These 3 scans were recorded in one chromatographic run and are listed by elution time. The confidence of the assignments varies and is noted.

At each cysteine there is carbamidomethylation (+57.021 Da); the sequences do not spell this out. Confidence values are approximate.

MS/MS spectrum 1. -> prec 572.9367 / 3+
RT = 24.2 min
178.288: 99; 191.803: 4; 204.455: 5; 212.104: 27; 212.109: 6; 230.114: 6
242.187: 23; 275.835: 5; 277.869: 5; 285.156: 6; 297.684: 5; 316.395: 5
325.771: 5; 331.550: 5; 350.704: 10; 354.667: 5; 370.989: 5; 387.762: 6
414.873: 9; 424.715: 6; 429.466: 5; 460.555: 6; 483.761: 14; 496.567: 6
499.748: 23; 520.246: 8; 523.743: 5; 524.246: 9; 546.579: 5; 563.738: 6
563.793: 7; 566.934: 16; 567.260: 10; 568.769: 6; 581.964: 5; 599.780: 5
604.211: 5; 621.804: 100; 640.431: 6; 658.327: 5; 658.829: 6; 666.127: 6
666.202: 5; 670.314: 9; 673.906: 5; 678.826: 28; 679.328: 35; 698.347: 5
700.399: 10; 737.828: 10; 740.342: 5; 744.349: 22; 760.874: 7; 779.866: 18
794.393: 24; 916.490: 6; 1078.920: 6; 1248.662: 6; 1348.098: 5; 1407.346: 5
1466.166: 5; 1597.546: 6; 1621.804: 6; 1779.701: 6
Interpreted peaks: y12++ at 621.804 | y7-H2O at 679.328 | y13++ at 678.826 | b3-H2O at 212.104 | y8 at 794.393 | y14++ at 744.349 | y15++ at 779.866 | prec-H2O+++ at 566.934 | prec-NH3+++ at 567.260 | y13-NH3++ at 670.314 | y15+++ at 520.246 | b3 at 230.114 | y14+++ at 496.567 | y10++ at 523.743
Interpretation: GTAMNPVDHPHGGGE(me)GR(me)
Probability: 0.35

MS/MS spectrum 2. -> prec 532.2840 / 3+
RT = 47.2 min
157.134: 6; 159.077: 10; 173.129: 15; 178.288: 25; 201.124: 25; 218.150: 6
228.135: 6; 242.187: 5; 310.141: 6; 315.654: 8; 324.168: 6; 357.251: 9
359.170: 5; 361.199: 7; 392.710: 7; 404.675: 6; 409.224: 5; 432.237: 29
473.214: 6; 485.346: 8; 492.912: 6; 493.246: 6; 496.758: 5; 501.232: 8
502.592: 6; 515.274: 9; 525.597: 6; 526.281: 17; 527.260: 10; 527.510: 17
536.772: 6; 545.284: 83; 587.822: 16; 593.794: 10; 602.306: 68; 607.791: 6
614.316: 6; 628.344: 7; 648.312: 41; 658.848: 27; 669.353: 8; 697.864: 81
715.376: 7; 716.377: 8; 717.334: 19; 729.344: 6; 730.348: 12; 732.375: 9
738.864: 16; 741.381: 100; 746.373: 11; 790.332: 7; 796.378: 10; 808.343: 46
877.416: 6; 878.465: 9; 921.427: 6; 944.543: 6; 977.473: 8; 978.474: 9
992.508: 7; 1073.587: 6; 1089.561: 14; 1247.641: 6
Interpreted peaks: no ion series assigned
Interpretation: none found

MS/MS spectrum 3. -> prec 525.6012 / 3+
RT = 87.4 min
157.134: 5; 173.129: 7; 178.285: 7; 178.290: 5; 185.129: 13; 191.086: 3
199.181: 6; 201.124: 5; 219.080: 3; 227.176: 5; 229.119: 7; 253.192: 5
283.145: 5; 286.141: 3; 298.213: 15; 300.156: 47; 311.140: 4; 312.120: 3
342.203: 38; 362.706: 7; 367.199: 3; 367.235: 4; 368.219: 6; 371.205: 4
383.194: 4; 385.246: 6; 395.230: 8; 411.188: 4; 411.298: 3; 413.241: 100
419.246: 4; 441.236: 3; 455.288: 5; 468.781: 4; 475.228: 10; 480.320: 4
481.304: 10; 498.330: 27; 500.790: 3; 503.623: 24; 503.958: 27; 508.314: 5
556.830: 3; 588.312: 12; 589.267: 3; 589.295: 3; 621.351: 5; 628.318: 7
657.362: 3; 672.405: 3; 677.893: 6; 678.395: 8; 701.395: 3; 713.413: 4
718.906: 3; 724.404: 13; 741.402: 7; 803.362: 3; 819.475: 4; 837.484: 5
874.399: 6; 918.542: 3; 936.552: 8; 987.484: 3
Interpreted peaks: no ion series assigned
Interpretation: unassigned

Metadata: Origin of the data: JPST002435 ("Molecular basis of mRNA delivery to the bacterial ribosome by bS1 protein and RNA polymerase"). Sample from Escherichia coli. The study examines how the 30S ribosomal subunit is recruited to mRNAs by ribosomal protein bS1 and RNA polymerase, combining cryo-EM, single-molecule fluorescence and whole-cell cross-linking mass spectrometry. These runs are peptide size-exclusion fractions of one cross-linked E. coli sample enriched by RNA polymerase (RpoB) pull-down, each injected once or twice. Conditions of this sample: fraction: peptide SEC fraction 10. The protease used was trypsin. Spectra were acquired by HCD fragmentation; the instrument was Orbitrap Fusion Lumos.